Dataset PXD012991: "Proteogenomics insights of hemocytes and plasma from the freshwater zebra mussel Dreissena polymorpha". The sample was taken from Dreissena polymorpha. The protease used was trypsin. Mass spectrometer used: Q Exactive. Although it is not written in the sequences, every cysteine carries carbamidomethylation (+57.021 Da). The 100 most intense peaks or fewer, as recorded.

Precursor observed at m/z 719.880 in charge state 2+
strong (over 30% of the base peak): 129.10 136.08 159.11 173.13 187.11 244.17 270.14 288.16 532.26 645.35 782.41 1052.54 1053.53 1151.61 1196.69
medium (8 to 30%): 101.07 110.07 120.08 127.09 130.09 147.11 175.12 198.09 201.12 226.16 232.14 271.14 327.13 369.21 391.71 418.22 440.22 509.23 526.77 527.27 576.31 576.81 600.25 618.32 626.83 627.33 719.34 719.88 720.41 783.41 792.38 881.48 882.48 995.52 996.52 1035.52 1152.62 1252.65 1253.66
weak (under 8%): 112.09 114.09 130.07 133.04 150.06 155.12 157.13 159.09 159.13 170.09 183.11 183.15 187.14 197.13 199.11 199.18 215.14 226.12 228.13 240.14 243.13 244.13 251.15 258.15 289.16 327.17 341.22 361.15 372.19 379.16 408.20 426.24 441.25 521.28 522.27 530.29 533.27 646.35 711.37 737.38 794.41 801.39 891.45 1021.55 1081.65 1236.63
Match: SVTVGNVHINWGR [0.99]
Modified residues: none
Elemental formula: C63H99N21O18
Theoretical neutral mass: 1437.7477 Da
Cleavages seen: 11 of 12
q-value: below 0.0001
Protein match: Endonuclease/exonuclease/phosphatase domain-containing protein (DPMN_046475, A0A9D4D6V4)
Taxon: Dreissena polymorpha
Fragment ions:
110.07: immonium H
112.09: immonium R-17
159.09: immonium W
159.11: a2
173.13: internal VT-28
175.12: y1
183.11: internal VT-18
187.11: b2
201.12: internal VT
228.13: internal IN
232.14: y2
240.14: internal TVG-18
251.15: internal HI
258.15: internal TVG
270.14: b3-18
288.16: b3
289.16: b3 M+1
369.21: b4-18
372.19: internal TVGN
391.71: y6(2+)
408.20: internal GNVH
418.22: y3
426.24: b5-18
526.77: y9(2+)
527.27: y9(2+) M+1
532.26: y4
533.27: y4 M+1
576.31: y10(2+)
576.81: y10(2+) M+1
618.32: y11-17(2+)
626.83: y11(2+)
627.33: y11(2+) M+1
645.35: y5
646.35: y5 M+1
711.37: prec-17(2+)
719.88: prec(2+)
782.41: y6
783.41: y6 M+1
794.41: b8
881.48: y7
882.48: y7 M+1
995.52: y8
996.52: y8 M+1
1021.55: b10
1035.52: y9-17
1052.54: y9
1053.53: y9 M+1
1151.61: y10
1152.62: y10 M+1
1252.65: y11
1253.66: y11 M+1